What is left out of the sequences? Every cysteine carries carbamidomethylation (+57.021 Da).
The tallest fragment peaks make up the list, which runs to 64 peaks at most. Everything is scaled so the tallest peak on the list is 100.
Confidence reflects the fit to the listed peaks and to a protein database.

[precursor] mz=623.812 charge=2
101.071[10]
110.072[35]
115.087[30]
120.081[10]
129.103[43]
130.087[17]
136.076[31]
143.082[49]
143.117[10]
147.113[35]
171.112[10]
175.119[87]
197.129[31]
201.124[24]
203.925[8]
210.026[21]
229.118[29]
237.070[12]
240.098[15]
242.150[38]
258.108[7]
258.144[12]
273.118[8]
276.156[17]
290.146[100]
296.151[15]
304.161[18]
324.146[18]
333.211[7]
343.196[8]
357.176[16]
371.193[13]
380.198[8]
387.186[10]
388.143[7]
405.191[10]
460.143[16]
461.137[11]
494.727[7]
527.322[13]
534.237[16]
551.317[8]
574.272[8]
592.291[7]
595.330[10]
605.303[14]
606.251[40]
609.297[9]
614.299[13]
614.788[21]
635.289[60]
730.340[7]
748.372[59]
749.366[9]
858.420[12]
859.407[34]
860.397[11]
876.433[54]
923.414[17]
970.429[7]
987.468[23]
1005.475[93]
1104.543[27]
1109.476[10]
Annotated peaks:
| m/z | ion |
|---|---|
| 147.11 | y1+ |
| 276.16 | y2+ |
| 534.24 | y4+ |
| 635.29 | y5+ |
| 748.37 | y6+ |
| 876.43 | y7+ |
| 1005.48 | y8+ |
| 1104.54 | y9+ |
| 143.08 | b2+ |
| 242.15 | b3+ |
| 371.19 | b4+ |
| 129.10 | y1-H2O+ |
| 130.09 | y1-NH3+ |
| 258.14 | y2-H2O+ |
| 387.19 | y3-H2O+ |
| 858.42 | y7-H2O+ |
| 859.41 | y7-NH3+ |
| 987.47 | y8-H2O+ |
| 494.73 | y8-NH3++ |
| 115.09 | a2+ |
| 343.20 | a4+ |
| 143.12 | internal AV-CO |
| 171.11 | internal AV |
| 201.12 | internal VE-CO |
| 229.12 | internal VE |
| 240.10 | internal EQ-H2O |
| 258.11 | internal EQ |
| 357.18 | internal VEQ |
| 101.07 | imm Q |
Best candidate: AAVEQLTEEQ[+0.9840]K
Confidence: almost certain
Runners-up: none found
Modifications: deamidation on Q10 | Theoretical neutral mass: 1245.6089 Da | Share of listed intensity explained: 54% | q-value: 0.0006 | Protein match: Troponin C, slow skeletal and cardiac muscles (TNNC1, P63316) | Taxon: Homo sapiens

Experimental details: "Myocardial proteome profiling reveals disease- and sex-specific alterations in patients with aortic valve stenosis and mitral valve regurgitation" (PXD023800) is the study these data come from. The sample was sourced from Homo sapiens. Left ventricular myocardial biopsies from patients with aortic valve stenosis, mitral valve regurgitation and healthy donor hearts were profiled by label-free proteomics to find disease- and sex-specific protein changes. Individual samples were measured on an Orbitrap Fusion, and a pooled reference peptide mix from all groups was measured on a Q Exactive HF-X. Conditions of this sample: run type: pooled QC; method: Q Exactive HF-X, label-free data-dependent acquisition, unfractionated. Proteins were digested with trypsin. Ion dissociation was performed by HCD.